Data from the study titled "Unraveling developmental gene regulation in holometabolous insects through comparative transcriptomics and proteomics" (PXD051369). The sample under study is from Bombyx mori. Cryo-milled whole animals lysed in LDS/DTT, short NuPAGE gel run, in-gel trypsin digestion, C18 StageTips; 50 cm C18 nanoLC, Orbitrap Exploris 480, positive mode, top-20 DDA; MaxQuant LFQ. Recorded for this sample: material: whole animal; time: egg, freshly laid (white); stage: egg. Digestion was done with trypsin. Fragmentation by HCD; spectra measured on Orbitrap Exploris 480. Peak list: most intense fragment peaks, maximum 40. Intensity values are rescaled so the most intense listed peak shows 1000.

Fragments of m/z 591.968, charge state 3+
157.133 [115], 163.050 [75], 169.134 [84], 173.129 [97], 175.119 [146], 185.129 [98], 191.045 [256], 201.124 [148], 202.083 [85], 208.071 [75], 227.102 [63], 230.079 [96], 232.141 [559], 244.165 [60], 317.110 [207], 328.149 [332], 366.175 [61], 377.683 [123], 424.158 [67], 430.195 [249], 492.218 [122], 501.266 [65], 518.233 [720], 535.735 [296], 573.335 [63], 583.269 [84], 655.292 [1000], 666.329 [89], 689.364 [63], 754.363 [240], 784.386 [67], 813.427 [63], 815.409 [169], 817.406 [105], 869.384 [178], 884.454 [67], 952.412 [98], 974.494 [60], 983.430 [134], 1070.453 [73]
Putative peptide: LAIGVEGGFDPEC[Carbamidomethyl]GKPK
Assignment confidence: low, 60%
Could also be: nothing close
Peaks accounted for:
157.133: a2
185.129: b2
244.165: y2
815.409: y7